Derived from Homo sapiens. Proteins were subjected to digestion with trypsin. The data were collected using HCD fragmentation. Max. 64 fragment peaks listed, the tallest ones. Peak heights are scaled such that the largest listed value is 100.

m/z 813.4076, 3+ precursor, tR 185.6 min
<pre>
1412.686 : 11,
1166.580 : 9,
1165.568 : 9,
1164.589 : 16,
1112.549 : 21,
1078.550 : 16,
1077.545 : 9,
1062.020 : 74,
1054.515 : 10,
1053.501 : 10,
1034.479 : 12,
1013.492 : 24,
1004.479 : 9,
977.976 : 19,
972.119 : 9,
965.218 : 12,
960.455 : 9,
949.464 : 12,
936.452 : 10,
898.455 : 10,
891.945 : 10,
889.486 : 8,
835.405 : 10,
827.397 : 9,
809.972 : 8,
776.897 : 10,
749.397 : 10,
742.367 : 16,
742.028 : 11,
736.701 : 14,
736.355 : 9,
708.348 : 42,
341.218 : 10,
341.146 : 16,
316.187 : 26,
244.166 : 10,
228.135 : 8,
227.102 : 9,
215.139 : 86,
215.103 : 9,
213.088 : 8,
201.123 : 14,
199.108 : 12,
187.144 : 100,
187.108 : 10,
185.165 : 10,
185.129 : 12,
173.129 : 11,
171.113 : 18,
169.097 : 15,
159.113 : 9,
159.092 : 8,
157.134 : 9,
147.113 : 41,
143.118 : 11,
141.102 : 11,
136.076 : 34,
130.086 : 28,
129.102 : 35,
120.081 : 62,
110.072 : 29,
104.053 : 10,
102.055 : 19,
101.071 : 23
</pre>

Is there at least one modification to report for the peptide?
None to report.

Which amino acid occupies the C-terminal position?
Lysine, i.e. K.

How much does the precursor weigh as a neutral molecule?
2437.201 Da. Working: subtract the proton mass 1.00728 from the m/z, then multiply by 3.

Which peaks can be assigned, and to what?
147.11: y1+ +K
889.49: y7+
1077.55: y9+ +GM
1164.59: y10+ +S
1412.69: y12+ +TF
835.41: y14++ +QE
891.95: y15++ +L
949.46: y16++ +D
977.98: y17++ +G
1013.49: y18++ +A
1062.02: y19++ +P
708.35: y19+++
1112.55: y20++ +T
742.03: y20+++
215.14: b2+ +TL
316.19: b3+ +T
129.10: y1-H2O+
130.09: y1-NH3+
1004.48: y18-H2O++
1053.50: y19-NH3++
187.14: a2+
141.10: PA-CO internal
169.10: PA internal
171.11: TP-CO internal
199.11: TP internal
228.14: QV internal
341.15: PAGD internal
101.07: imm. Q
102.06: imm. E
104.05: imm. M
120.08: imm. F
742.37: y20+++ iso1

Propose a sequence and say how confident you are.
TLTPAGDLQETFSGMDQVRLMK
P(correct): 99%